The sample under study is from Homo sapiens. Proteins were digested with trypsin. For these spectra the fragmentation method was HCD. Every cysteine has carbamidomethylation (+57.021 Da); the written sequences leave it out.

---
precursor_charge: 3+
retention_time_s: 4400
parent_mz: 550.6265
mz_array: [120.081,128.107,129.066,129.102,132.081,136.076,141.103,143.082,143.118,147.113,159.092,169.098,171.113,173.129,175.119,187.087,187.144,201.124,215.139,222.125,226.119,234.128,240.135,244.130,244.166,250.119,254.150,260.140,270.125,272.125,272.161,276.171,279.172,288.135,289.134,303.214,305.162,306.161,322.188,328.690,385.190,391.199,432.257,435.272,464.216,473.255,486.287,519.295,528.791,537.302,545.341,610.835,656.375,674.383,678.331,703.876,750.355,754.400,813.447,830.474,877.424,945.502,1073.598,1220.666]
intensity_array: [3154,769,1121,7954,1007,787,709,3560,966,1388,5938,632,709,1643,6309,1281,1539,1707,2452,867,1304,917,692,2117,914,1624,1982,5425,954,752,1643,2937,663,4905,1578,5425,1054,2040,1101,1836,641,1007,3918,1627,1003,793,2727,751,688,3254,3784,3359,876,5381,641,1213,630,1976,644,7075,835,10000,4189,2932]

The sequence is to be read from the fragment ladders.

The precursor at m/z 550.6265 with charge 3+ has a neutral mass of 1648.858 Da.

Beginning at water plus a proton (19.018), read the y ions from the C-terminus:
y1 175.119: +156.101 = R
y2 303.214: +128.095 = K
y3 432.257: +129.043 = E
y4 545.341: +113.084 = L/I
y5 674.383: +129.042 = E
y ion 830.474: +156.091 = a gap (could be R, or G + V, in either order)
y ion 945.502: +115.028 = D
y ion 1073.598: +128.096 = K
y ion 1220.666: +147.068 = F
Interval from the last y ion to the full peptide (MH+): 429.20 = a gap that this step does not resolve

b ladder (N-terminus first), start = proton (1.007):
b ion 143.082: +142.075 = maybe A + A
b ion 244.130: +101.048 = T
b ion 877.424: +633.294 = a gap that this step does not resolve

Between the cleavages of b 244.130 and y 1220.666, by the precursor mass: 186.08 = W
Between the cleavages of b 877.424 and y 830.474, by the precursor mass: 57.03 = G
Between the cleavages of b 877.424 and y 674.383, by the precursor mass: 99.07 = V

The steps fix [142.075 Da]TWFKDGVELEKR, where a mass stands for residues that they leave open. I and L are not distinguished.

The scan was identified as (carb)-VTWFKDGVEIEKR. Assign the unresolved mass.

142.075: (carb)-V, 142.074 by calculation
Whole peptide: calculated 1648.857 Da, measured 1648.858.

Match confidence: confident, 99%
Labelled peaks: 120.081 immonium F, 143.082 b1, 159.092 immonium W, 175.119 y1, 226.119 b2-H2O, 244.130 b2, 260.140 internal TW-CO, 270.125 internal TW-H2O, 272.125 internal DGV, 276.171 internal FK, 288.135 internal TW, 303.214 y2, 328.690 y5-H2O²⁺, 391.199 internal FKD, 432.257 y3, 473.255 y8²⁺, 528.791 y9-NH3²⁺, 537.302 y9²⁺, 545.341 y4, 610.835 y10²⁺, 656.375 y5-H2O, 674.383 y5, 703.876 y11²⁺, 754.400 y12²⁺, 813.447 y7-NH3, 830.474 y7, 877.424 b7, 945.502 y8, 1073.598 y9, 1220.666 y10